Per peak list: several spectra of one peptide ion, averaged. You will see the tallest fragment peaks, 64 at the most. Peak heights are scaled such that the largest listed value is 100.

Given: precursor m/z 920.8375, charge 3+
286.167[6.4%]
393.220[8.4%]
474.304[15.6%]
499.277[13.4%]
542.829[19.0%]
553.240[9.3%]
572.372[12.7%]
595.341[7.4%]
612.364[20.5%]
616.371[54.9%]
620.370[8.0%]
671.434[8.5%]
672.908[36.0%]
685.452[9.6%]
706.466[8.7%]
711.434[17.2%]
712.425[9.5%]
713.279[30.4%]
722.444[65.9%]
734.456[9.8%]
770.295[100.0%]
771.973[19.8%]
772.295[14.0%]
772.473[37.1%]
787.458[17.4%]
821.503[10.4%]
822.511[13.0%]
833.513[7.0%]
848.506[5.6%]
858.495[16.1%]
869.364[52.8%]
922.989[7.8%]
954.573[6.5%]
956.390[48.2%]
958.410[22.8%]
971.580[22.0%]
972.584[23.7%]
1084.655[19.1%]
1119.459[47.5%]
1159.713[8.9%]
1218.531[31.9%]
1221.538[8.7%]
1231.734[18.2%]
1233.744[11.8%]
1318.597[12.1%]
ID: IATVNIVFLIFLVVVYSVGC[Carbamidomethyl]C[Carbamidomethyl]AFR
Probability: 99%
Competing matches: nothing close
PTMs: carbamidomethylation on C20 and carbamidomethylation on C21 | Elemental formula: C131H206N30O31S2 | Monoisotopic mass: 2759.4907 Da | Intensity explained: 52% | Bond coverage: 16 of 23
Fragment assignments:
| m/z | ion |
|---|---|
| 286.167 | b3 |
| 393.220 | y3 |
| 499.277 | b5 |
| 553.240 | y4 |
| 595.341 | b6-NH3 |
| 612.364 | b6 |
| 711.434 | b7 |
| 713.279 | y5 |
| 770.295 | y6 |
| 858.495 | b8 |
| 869.364 | y7 |
| 954.573 | b9-NH3 |
| 956.390 | y8 |
| 971.580 | b9 |
| 972.584 | b9 13C |
| 1084.655 | b10 |
| 1119.459 | y9 |
| 1218.531 | y10 |
| 1231.734 | b11 |

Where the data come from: The sample derives from Zea mays. Ions fragmented via CID.